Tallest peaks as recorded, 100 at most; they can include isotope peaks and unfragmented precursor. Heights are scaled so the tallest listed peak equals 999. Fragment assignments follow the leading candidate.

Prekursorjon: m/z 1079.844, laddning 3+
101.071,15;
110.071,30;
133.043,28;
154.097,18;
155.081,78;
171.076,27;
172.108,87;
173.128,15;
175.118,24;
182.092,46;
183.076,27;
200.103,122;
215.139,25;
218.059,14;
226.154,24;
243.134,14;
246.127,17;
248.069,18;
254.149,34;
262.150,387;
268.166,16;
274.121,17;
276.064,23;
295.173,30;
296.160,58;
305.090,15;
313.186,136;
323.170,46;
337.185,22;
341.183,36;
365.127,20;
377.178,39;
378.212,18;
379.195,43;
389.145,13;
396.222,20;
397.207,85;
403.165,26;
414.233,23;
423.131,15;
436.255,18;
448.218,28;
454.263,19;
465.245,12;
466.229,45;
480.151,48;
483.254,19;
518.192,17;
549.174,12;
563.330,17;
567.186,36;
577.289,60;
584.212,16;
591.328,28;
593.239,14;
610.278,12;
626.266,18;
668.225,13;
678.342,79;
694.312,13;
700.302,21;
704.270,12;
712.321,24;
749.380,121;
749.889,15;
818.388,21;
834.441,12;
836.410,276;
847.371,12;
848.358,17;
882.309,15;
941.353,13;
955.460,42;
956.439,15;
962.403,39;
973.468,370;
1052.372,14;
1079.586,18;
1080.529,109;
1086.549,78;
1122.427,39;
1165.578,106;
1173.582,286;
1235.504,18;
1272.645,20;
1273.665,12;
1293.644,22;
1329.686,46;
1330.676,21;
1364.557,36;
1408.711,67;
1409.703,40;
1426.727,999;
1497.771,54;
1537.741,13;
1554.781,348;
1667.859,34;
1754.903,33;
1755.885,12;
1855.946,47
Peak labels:
- 175.118: y1
- 262.150: y2
- 377.178: y3
- 577.289: y5
- 678.342: y6
- 749.380: y7
- 836.410: y8
- 973.468: y9
- 1086.549: y10
- 1173.582: y11
- 1272.645: y12
- 1329.686: y13
- 1426.727: y14
- 1497.771: y15
- 1554.781: y16
- 1667.859: y17
- 834.441: y17^2
- 1754.903: y18
- 1855.946: y19
- 200.103: b2
- 313.186: b3
- 414.233: b4
- 818.388: y8-18
- 955.460: y9-18
- 956.439: y9-17
- 1408.711: y14-18
- 1537.741: y16-17
- 182.092: b2-18
- 183.076: b2-17
- 295.173: b3-18
- 296.160: b3-17
- 396.222: b4-18
- 397.207: b4-17
- 483.254: b5-18
- 700.302: b7-18
- 847.371: b8-18
- 848.358: b8-17
- 962.403: b9-18
- 1122.427: b10-18
- 1235.504: b11-18
- 1364.557: b12-18
- 101.071: a1
- 172.108: a2
- 155.081: internal PG
- 215.139: internal LT
- 218.059: internal C[Carbamidomethyl]G
- 243.134: internal LE
- 246.127: internal C[Carbamidomethyl]L-28
- 248.069: internal SC[Carbamidomethyl]
- 254.149: internal PGV
- 274.121: internal C[Carbamidomethyl]L
- 276.064: internal DC[Carbamidomethyl]
- 305.090: internal SC[Carbamidomethyl]G
- 341.183: internal PGVS
- 365.127: internal C[Carbamidomethyl]GF
- 389.145: internal DC[Carbamidomethyl]L
- 403.165: internal C[Carbamidomethyl]LE
- 423.131: internal FDC[Carbamidomethyl]
- 454.263: internal PGVSI
- 480.151: internal C[Carbamidomethyl]GFD
- 518.192: internal DC[Carbamidomethyl]LE
- 591.328: internal PGVSIH
- 110.071: imm. H
- 133.043: imm. C(cam)
- 1409.703: y14-18+i
Peptide candidates:
#1 QALTSC[Carbamidomethyl]GFDC[Carbamidomethyl]LETSIGAPGVSIHSATSLDSR | 99%
Modified residues: carbamidomethylation on C6 and carbamidomethylation on C10
Chemical formula: C134H217N39O50S2
Monoisotopic mass: 3236.5078 Da
Share of listed intensity explained: 85%

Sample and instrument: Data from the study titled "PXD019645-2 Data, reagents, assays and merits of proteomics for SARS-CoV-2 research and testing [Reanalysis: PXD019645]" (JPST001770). enzyme=trypsin. MS used: Orbitrap Fusion Lumos.